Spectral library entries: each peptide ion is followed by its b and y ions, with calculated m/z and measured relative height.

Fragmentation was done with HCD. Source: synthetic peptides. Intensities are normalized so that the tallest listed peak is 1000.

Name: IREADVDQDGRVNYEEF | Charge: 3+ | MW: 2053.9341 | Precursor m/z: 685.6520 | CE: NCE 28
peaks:
166.086 : 608 y1
270.192 : 14 b2
293.153 : 5 b5(2+)
295.129 : 65 y2
342.687 : 7 b6(2+)
399.235 : 6 b3
400.201 : 52 b7(2+)
424.171 : 17 y3
464.230 : 10 b8(2+)
470.272 : 15 b4
521.744 : 14 b9(2+)
550.254 : 6 b10(2+)
585.299 : 161 b5
587.235 : 7 y4
628.305 : 101 b11(2+)
677.839 : 68 b12(2+)
684.367 : 77 b6
734.861 : 398 b13(2+)
799.394 : 166 b7
816.392 : 372 b14(2+)
880.914 : 1000 b15(2+)
927.453 : 13 b8
945.435 : 927 b16(2+)
1013.469 : 16 y8
1042.480 : 72 b9
1128.496 : 18 y9

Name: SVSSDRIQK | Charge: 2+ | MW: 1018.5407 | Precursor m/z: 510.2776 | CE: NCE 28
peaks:
147.113 : 408 y1
187.108 : 323 b2
274.140 : 43 b3
275.171 : 20 y2
373.711 : 12 y6(2+)
388.255 : 11 y3
417.227 : 336 y7(2+)
437.225 : 9 b8(2+)
466.762 : 86 y8(2+)
476.199 : 13 b5
544.357 : 54 y4
632.300 : 31 b6
659.383 : 52 y5
745.384 : 70 b7
746.416 : 151 y6
833.448 : 1000 y7
873.442 : 175 b8
932.516 : 7 y8

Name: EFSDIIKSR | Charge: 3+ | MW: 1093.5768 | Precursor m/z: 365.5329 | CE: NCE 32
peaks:
175.119 : 341 y1
252.169 : 86 y4(2+)
262.151 : 253 y2
308.711 : 152 y5(2+)
366.224 : 110 y6(2+)
390.246 : 865 y3
409.740 : 341 y7(2+)
503.330 : 1000 y4
616.414 : 262 y5
731.441 : 113 y6
818.473 : 48 y7

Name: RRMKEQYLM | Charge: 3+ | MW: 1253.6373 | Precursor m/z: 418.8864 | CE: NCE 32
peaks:
150.058 : 739 y1
157.108 : 74 b2(2+)
263.142 : 101 y2
286.676 : 71 b4(2+)
351.197 : 178 b5(2+)
415.227 : 714 b6(2+)
496.758 : 1000 b7(2+)
553.300 : 306 b8(2+)
701.388 : 47 b5
829.446 : 60 b6

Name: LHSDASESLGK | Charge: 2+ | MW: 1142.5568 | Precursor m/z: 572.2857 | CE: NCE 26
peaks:
147.113 : 36 y1
204.134 : 124 y2
251.150 : 700 b2
317.218 : 33 y3
338.182 : 79 b3
404.250 : 57 y4
453.209 : 35 b4
515.744 : 711 y10(2+)
524.246 : 24 b5
620.325 : 31 y6
691.362 : 79 y7
740.321 : 29 b7
806.389 : 158 y8
827.353 : 37 b8
893.421 : 1000 y9
940.437 : 59 b9
1030.480 : 27 y10

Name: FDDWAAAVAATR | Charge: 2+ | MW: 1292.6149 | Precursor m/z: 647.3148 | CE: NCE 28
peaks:
175.119 : 38 y1
263.103 : 164 b2
276.167 : 42 y2
347.204 : 98 y3
378.130 : 488 b3
418.241 : 297 y4
458.754 : 12 y9(2+)
517.309 : 303 y5
564.209 : 89 b4
573.781 : 4 y11(2+)
588.346 : 537 y6
635.246 : 143 b5
659.383 : 1000 y7
706.283 : 61 b6
730.421 : 872 y8
777.320 : 46 b7
876.389 : 19 b8
916.500 : 176 y9
947.426 : 5 b9
1031.527 : 167 y10
1146.554 : 69 y11

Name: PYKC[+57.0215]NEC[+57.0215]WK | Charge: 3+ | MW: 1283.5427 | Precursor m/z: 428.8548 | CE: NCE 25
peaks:
147.113 : 104 y1
195.113 : 3 b3(2+)
247.115 : 6 y3(2+)
261.123 : 34 b2
275.128 : 20 b4(2+)
311.636 : 4 y4(2+)
332.150 : 15 b5(2+)
333.192 : 77 y2
368.658 : 2 y5(2+)
389.218 : 16 b3
396.671 : 37 b6(2+)
448.673 : 14 y6(2+)
476.686 : 37 b7(2+)
493.223 : 211 y3
512.721 : 323 y7(2+)
549.249 : 63 b4
569.726 : 32 b8(2+)
594.252 : 1000 y8(2+)
622.265 : 96 y4
663.292 : 6 b5
736.308 : 57 y5
792.334 : 10 b6
896.339 : 191 y6
952.365 : 23 b7
1024.434 : 5 y7

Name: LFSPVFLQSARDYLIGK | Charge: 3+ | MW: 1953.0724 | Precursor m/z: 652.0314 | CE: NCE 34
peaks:
147.113 : 232 y1
204.134 : 1000 y2
261.160 : 815 b2
317.218 : 402 y3
348.192 : 196 b3
430.302 : 92 y4
511.785 : 44 y9(2+)
544.313 : 70 b5
575.814 : 154 y10(2+)
593.366 : 118 y5
632.356 : 286 y11(2+)
681.364 : 22 b12(2+)
705.891 : 957 y12(2+)
708.393 : 28 y6
755.425 : 384 y13(2+)
762.896 : 10 b13(2+)
803.951 : 625 y14(2+)
804.465 : 613 b7
819.438 : 40 b14(2+)
847.467 : 706 y15(2+)
921.001 : 111 y16(2+)
935.531 : 72 y8
1022.563 : 227 y9
1150.621 : 248 y10
1263.706 : 241 y11
1410.774 : 205 y12
1509.842 : 41 y13
1637.869 : 13 b14

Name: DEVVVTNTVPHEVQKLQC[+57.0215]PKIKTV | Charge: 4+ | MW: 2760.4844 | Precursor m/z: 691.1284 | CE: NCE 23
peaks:
118.086 : 56 y1
219.134 : 43 y2
245.077 : 590 b2
344.145 : 511 b3
443.214 : 253 b4
542.282 : 57 b5
602.342 : 92 y15(3+)
635.364 : 48 y16(3+)
660.825 : 29 b12(2+)
669.047 : 67 y17(3+)
707.061 : 118 y18(3+)
740.744 : 536 y19(3+)
773.767 : 1000 y20(3+)
806.789 : 737 y21(3+)
839.812 : 292 y22(3+)
845.491 : 29 y7
903.009 : 232 y15(2+)
1110.612 : 34 y19(2+)

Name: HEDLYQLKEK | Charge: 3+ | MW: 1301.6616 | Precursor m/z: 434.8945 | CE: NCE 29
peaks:
147.113 : 259 y1
267.109 : 143 b2
276.155 : 122 y2
382.136 : 277 b3
404.250 : 211 y3
404.732 : 105 y6(2+)
461.274 : 79 y7(2+)
495.220 : 1000 b4
517.334 : 387 y4
518.787 : 71 y8(2+)
578.785 : 116 b9(2+)
583.309 : 94 y9(2+)
645.393 : 192 y5
658.283 : 276 b5
808.456 : 64 y6
899.426 : 51 b7

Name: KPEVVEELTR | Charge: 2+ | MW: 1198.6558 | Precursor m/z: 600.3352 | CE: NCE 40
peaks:
175.119 : 323 y1
226.155 : 194 b2
276.167 : 67 y2
355.198 : 63 b3
389.251 : 216 y3
454.266 : 61 b4
518.293 : 300 y4
536.288 : 94 y9(2+)
553.334 : 13 b5
647.336 : 341 y5
682.377 : 12 b6
746.404 : 625 y6
811.420 : 25 b7
845.473 : 696 y7
974.515 : 608 y8
1071.568 : 1000 y9

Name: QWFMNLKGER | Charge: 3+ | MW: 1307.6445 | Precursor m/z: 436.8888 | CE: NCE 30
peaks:
175.119 : 315 y1
245.143 : 92 y4(2+)
301.685 : 123 y5(2+)
358.706 : 440 y6(2+)
361.183 : 1000 y3
424.226 : 780 y7(2+)
489.278 : 765 y4
497.761 : 966 y8(2+)
590.800 : 34 y9(2+)
602.362 : 324 y5
716.405 : 552 y6
847.445 : 123 y7

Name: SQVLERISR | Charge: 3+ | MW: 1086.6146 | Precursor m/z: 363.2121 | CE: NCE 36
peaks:
175.119 : 663 y1
216.098 : 508 b2
262.151 : 364 y2
266.172 : 451 y4(2+)
330.693 : 345 y5(2+)
375.235 : 474 y3
387.235 : 1000 y6(2+)
436.769 : 974 y7(2+)
500.799 : 47 y8(2+)
531.336 : 13 y4
660.379 : 31 y5
773.463 : 14 y6
826.478 : 26 b7